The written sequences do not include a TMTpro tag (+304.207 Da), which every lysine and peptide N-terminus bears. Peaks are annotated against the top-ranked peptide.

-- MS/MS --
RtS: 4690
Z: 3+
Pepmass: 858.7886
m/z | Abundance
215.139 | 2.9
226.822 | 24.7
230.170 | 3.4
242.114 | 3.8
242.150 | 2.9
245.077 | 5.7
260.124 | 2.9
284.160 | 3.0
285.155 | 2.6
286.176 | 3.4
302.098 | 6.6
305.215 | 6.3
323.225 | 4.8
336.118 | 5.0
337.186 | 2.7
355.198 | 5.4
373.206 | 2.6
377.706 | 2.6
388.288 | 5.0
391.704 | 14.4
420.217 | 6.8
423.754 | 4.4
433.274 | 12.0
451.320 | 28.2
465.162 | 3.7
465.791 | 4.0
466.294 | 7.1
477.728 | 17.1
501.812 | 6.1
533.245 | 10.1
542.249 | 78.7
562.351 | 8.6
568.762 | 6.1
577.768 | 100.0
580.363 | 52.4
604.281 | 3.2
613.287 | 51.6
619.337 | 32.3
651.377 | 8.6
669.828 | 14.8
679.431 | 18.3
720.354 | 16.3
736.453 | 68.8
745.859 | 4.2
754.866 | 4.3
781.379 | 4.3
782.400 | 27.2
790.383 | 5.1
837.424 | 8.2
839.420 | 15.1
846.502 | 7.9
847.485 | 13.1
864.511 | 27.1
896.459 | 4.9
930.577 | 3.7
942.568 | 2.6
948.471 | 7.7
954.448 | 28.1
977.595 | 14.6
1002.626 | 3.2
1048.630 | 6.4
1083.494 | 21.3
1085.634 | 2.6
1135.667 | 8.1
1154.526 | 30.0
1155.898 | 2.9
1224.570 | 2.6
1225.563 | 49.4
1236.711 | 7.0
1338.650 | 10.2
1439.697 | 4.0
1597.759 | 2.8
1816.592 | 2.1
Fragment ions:
  451.320 y1 +K
  580.363 y2 +E
  679.431 y3 +V
  736.453 y4 +G
  864.511 y5 +Q
  977.595 y6 +L
  1048.630 y7 +A
  1135.667 y8 +S
  1236.711 y9 +T
  433.274 b1 +Q
  619.337 b3 +AD
  782.400 b4 +Y
  839.420 b5 +G
  954.448 b6 +D
  1083.494 b7 +E
  1154.526 b8 +A
  1225.563 b9 +A
  1338.650 b10 +L
  1439.697 b11 +T
  1597.759 b13 +SA
  562.351 y2-H2O
  846.502 y5-H2O
  847.485 y5-NH3
  423.754 y5-H2O^2
  215.139 LT internal
  242.114 TSA-H2O internal
  242.150 LQ internal
  245.077 DE internal
  260.124 TSA internal
  285.155 QGV internal
  286.176 ALT internal
  302.098 GDE internal
  336.118 DYG internal
  373.206 ALTS internal
  465.162 YGDE internal
  305.215 intact tag
Match: QADYGDEAALTSALQGVEK
Probability: 0.99
Intensity explained: 55% | Backbone bonds with an ion: 17 of 18 | Measured neutral mass: 2573.344 Da | Residues whose order the peaks leave open: A2-D3

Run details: Proteolysis: trypsin. Acquired on Orbitrap Fusion Lumos.